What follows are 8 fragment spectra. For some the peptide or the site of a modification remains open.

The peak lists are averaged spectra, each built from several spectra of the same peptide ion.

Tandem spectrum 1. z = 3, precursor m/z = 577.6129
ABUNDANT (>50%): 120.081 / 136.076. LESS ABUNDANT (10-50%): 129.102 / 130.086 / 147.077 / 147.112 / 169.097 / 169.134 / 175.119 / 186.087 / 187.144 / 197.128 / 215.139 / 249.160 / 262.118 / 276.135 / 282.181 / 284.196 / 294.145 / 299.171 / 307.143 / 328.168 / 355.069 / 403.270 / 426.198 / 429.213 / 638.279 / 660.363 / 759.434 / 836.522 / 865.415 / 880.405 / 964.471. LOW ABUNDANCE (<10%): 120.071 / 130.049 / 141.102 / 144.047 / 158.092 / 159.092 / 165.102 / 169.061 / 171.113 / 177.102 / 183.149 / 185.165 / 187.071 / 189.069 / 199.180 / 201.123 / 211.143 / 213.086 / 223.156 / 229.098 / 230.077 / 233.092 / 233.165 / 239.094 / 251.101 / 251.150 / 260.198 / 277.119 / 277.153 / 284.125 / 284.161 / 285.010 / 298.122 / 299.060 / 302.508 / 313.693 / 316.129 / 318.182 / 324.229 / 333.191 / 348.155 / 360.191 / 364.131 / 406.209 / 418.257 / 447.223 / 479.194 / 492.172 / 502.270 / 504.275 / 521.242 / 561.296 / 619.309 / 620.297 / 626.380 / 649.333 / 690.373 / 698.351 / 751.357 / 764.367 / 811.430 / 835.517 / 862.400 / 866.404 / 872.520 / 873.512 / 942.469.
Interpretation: MGFGVFQVTDKDVC[+57.0215]K
Chance of being right: 0.99
Alternatives: none
Peak identities: 120.081 -> imm F, 129.102 -> y1-H2O, 865.415 -> y7, 964.471 -> y8, 147.112 -> y1, 307.143 -> y2, 130.086 -> y1-NH3, 620.297 -> y10^2, 406.209 -> y3, 189.069 -> b2, 521.242 -> y4, 866.404 -> b8, 649.333 -> y5, 698.351 -> y12^2, 764.367 -> y6

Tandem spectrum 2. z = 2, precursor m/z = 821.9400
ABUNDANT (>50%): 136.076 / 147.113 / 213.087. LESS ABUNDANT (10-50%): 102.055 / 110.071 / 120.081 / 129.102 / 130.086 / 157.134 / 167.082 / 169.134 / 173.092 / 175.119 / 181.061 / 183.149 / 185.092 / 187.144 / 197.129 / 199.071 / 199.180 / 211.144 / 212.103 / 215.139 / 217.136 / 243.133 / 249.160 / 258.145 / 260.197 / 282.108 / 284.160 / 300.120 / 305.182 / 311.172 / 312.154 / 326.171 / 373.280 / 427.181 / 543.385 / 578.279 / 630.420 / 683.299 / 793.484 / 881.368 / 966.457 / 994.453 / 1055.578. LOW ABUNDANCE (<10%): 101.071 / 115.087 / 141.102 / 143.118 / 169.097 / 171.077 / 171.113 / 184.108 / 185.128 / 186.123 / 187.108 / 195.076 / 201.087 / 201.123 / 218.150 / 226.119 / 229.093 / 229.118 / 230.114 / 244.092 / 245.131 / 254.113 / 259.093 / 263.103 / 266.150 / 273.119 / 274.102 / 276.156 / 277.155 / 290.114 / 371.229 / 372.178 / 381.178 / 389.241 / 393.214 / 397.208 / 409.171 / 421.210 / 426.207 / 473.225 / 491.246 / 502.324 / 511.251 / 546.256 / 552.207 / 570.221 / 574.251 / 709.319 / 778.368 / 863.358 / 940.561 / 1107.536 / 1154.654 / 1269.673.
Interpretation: LYPN[+0.9840]VDFYSGIILK
Chance of being right: 0.99
Alternatives: none
Protein: Citrate synthase (gltA, P0ABH7)
Peak identities: 136.076 -> imm Y, 147.113 -> y1, 249.160 -> a2, 260.197 -> y2, 129.102 -> y1-H2O, 130.086 -> y1-NH3, 373.280 -> y3, 120.081 -> imm F, 427.181 -> int PN[+0.9840]VD, 258.145 -> int SGI, 1055.578 -> y9, 630.420 -> y6, 312.154 -> int PN[+0.9840]V, 793.484 -> y7, 543.385 -> y5, 1269.673 -> y11, 574.251 -> int PN[+0.9840]VDF, 277.155 -> b2, 421.210 -> int YSGI, 371.229 -> int SGII, 1154.654 -> y10

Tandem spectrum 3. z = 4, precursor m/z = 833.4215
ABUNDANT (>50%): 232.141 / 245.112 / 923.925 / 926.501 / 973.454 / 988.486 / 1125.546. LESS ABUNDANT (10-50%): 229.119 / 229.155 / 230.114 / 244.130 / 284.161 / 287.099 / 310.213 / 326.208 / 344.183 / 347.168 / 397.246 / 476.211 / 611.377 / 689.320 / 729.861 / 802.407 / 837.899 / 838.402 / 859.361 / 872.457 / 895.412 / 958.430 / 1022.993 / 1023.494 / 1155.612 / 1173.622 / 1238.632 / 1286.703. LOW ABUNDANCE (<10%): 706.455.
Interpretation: LLTSPVLYN[+0.9840]GNLVVGDSEGYLHWINVEDGR
Chance of being right: 0.80
Alternatives: LLTSPVLYNGN[+0.9840]LVVGDSEGYLHWINVEDGR 0.20
Protein: Outer membrane protein assembly factor BamB (bamB, P77774)
Peak identities, taking the likeliest candidate: 973.454 -> y17^2, 923.925 -> y16^2, 232.141 -> y2, 988.486 -> y8, 1125.546 -> y9, 1023.494 -> y18^2+i, 802.407 -> y7, 689.320 -> y6, 1173.622 -> b11, 838.402 -> y14^2+i, 1022.993 -> y18^2, 837.899 -> y14^2, 1238.632 -> y10, 1286.703 -> b12, 310.213 -> b3-H2O, 895.412 -> y15^2, 729.861 -> y12^2, 287.099 -> int N[+0.9840]GN, 397.246 -> b4-H2O, 476.211 -> y4, 347.168 -> y3, 611.377 -> b6, 284.161 -> int SPV, 229.119 -> int VE, 1155.612 -> b11-H2O, 706.455 -> b7-H2O

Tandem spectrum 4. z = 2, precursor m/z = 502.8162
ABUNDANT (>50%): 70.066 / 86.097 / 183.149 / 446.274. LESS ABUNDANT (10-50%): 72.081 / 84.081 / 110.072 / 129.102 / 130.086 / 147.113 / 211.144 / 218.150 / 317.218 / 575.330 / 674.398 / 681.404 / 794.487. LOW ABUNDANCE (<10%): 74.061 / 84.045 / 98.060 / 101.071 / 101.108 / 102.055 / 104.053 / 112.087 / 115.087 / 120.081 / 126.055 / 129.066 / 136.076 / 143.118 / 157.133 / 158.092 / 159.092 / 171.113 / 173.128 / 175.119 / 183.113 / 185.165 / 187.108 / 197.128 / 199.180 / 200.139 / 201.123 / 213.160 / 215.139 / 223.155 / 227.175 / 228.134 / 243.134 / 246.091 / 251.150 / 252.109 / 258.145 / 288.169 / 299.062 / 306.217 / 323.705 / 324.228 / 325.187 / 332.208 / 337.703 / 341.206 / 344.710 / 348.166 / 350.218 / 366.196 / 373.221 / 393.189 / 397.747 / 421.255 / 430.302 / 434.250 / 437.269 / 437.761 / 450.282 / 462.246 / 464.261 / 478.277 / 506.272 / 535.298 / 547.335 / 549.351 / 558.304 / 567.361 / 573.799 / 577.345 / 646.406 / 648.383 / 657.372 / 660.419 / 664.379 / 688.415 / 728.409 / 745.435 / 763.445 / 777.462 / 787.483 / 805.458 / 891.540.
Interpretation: LPLNHLVAK
Chance of being right: 0.99
Alternatives: none
Protein: Tryptophan synthase alpha chain (trpA, P0A877)
Peak identities: 86.097 -> imm L/I, 70.066 -> imm P, 446.274 -> y8^2, 183.149 -> a2, 147.113 -> y1, 129.102 -> y1-H2O, 218.150 -> y2, 211.144 -> b2, 681.404 -> y6, 84.081 -> imm K-NH3, 130.086 -> y1-NH3, 110.072 -> imm H, 575.330 -> b5, 72.081 -> imm V, 794.487 -> y7, 674.398 -> int PLNHLV, 317.218 -> y3, 567.361 -> y5, 200.139 -> y2-H2O, 462.246 -> int PLNH, 430.302 -> y4, 891.540 -> y8, 464.261 -> int NHLV, 325.187 -> int PLN, 478.277 -> int LNHL, 547.335 -> a5, 252.109 -> int NH, 688.415 -> b6, 251.150 -> int HL, 397.747 -> y7^2, 201.123 -> y2-NH3, 437.761 -> y8-NH3^2, 350.218 -> int HLV, 288.169 -> b5^2, 664.379 -> y6-NH3, 143.118 -> int VA-CO, 101.108 -> imm K, 787.483 -> b7, 660.419 -> a6, 558.304 -> b5-NH3, 421.255 -> int HLVA, 341.206 -> y6^2, 228.134 -> int LN, 171.113 -> int VA, 185.165 -> int LV-CO, 324.228 -> b3, 223.155 -> int HL-CO, 344.710 -> b6^2, 213.160 -> int LV, 306.217 -> b3-H2O, 777.462 -> y7-NH3

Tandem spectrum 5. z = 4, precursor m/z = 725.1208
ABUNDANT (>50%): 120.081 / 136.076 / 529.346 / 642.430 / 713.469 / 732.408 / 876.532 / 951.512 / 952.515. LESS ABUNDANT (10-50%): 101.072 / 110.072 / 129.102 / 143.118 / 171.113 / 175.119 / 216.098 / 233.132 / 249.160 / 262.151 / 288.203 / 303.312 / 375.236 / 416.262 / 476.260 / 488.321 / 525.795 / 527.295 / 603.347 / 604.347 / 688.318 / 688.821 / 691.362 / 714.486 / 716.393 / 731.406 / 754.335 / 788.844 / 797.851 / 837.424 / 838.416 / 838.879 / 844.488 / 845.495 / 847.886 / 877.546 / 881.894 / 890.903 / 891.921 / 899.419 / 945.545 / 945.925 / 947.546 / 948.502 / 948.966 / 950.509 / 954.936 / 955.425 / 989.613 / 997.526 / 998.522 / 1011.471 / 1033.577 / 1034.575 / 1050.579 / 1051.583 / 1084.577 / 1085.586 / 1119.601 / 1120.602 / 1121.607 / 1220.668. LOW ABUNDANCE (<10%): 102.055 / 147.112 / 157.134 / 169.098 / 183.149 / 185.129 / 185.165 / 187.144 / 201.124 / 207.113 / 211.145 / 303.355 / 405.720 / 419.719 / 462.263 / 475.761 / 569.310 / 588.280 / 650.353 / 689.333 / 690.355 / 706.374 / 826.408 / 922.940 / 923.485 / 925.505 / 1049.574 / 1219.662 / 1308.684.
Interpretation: M[+15.9949]IDWQDLHHSDLSVSQLYALLQLR
Chance of being right: 0.90
Alternatives: none
Peak identities: 136.076 -> imm Y, 713.469 -> y6, 876.532 -> y7, 642.430 -> y5, 529.346 -> y4, 955.425 -> b16^2+i, 954.936 -> b16^2, 175.119 -> y1, 788.844 -> b13-H2O^2, 945.925 -> b16-H2O^2, 1011.471 -> b17^2, 881.894 -> b15-H2O^2, 797.851 -> b13^2, 416.262 -> y3, 877.546 -> y7+i, 838.879 -> b14-NH3^2, 101.072 -> imm Q, 890.903 -> b15^2, 233.132 -> a2, 989.613 -> y8, 110.072 -> imm H, 288.203 -> y2, 754.335 -> b12^2

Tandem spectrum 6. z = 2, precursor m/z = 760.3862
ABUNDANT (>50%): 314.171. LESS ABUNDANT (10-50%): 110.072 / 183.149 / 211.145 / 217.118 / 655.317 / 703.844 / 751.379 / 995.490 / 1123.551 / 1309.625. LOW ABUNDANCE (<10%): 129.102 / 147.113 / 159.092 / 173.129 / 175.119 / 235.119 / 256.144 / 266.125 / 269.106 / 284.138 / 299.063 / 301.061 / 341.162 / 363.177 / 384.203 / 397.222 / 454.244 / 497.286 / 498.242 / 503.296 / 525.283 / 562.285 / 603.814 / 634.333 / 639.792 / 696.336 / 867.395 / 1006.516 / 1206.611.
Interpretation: LPWGAPHEEERAK
Chance of being right: 0.99
Alternatives: none
Protein: Lipopolysaccharide heptosyltransferase 1 (waaC, P24173)
Peak identities: 995.490 -> y8, 703.844 -> y12^2, 751.379 -> precursor-H2O^2, 1123.551 -> y10, 1309.625 -> y11, 655.317 -> y11^2, 183.149 -> a2, 110.072 -> imm H, 211.145 -> b2, 497.286 -> a5, 129.102 -> y1-H2O, 159.092 -> imm W, 498.242 -> y8^2, 363.177 -> int GAPH, 525.283 -> b5, 235.119 -> int PH, 454.244 -> b4, 562.285 -> y10^2, 503.296 -> y4, 284.138 -> int PW, 256.144 -> int PW-CO, 341.162 -> int PWG, 397.222 -> b3, 147.113 -> y1

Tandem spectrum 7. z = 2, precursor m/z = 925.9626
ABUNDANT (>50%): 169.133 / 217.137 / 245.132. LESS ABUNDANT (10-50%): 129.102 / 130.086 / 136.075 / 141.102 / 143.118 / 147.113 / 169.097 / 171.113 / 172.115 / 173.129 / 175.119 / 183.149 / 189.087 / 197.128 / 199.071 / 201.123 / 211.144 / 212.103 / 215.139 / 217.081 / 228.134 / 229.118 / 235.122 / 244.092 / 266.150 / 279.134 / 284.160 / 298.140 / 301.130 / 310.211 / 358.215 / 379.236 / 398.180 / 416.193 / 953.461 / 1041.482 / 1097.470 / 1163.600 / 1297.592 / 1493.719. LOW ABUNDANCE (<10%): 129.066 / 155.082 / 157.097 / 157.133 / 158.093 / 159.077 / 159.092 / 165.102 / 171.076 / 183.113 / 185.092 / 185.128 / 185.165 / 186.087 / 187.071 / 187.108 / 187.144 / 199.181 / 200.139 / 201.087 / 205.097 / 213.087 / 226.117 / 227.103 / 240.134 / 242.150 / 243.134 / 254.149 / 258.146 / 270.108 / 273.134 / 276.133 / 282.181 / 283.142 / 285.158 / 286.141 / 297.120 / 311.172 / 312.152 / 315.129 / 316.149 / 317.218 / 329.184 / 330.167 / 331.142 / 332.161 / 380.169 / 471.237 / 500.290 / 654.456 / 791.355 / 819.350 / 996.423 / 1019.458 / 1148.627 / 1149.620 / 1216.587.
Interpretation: MLLPVSITSC[+57.0215]GLYHPY
Chance of being right: 0.90
Alternatives: none
Peak identities: 217.137 -> a2, 245.132 -> b2, 284.160 -> int PVS, 279.134 -> y2, 136.075 -> imm Y, 266.150 -> int PVS-H2O, 398.180 -> y3-H2O, 416.193 -> y3, 1297.592 -> y11, 310.211 -> int LPV, 1097.470 -> y9, 1493.719 -> y13, 358.215 -> b3, 996.423 -> y8, 331.142 -> int C[+57.0215]GL, 471.237 -> int GLYH, 285.158 -> int PVS+i

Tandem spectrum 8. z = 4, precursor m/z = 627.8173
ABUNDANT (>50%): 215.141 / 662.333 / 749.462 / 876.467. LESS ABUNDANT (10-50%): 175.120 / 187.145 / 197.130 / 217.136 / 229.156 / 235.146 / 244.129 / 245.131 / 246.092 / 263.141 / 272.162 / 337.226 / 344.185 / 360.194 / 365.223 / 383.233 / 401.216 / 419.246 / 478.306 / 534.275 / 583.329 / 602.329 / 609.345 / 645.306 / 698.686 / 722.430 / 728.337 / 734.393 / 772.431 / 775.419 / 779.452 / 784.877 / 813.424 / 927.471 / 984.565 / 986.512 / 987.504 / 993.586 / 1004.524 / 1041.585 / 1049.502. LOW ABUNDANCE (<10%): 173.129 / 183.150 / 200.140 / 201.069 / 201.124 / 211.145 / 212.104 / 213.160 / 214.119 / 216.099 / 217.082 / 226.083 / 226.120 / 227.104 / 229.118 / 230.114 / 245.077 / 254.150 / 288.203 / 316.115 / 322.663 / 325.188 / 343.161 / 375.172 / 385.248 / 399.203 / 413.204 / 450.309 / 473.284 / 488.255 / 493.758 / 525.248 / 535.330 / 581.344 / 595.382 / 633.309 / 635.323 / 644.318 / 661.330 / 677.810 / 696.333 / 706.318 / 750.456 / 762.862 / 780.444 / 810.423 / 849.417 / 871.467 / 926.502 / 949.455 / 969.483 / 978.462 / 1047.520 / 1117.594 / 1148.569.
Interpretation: MDKIFVDEAVNELQTIQDMLR
Chance of being right: 0.99
Alternatives: none
Protein: Ribosomal protein uL3 glutamine methyltransferase (prmB, P39199)
Peak identities: 662.333 -> y5, 876.467 -> y7, 1004.524 -> y8, 775.419 -> y6, 534.275 -> y4, 175.120 -> y1, 419.246 -> y3, 1049.502 -> b9, 987.504 -> y8-NH3, 986.512 -> y8-H2O, 734.393 -> b6, 645.306 -> y5-NH3, 635.323 -> b5, 696.333 -> b12^2, 316.115 -> int DEA, 488.255 -> b4, 978.462 -> b8, 1148.569 -> b10, 849.417 -> b7, 525.248 -> b9^2, 493.758 -> y8-H2O^2, 343.161 -> int VNE, 644.318 -> y5-H2O, 288.203 -> y2, 1117.594 -> y9, 375.172 -> b3, 322.663 -> y5-H2O^2

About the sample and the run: The sample originates from Escherichia coli. Note that fragmentation was by HCD.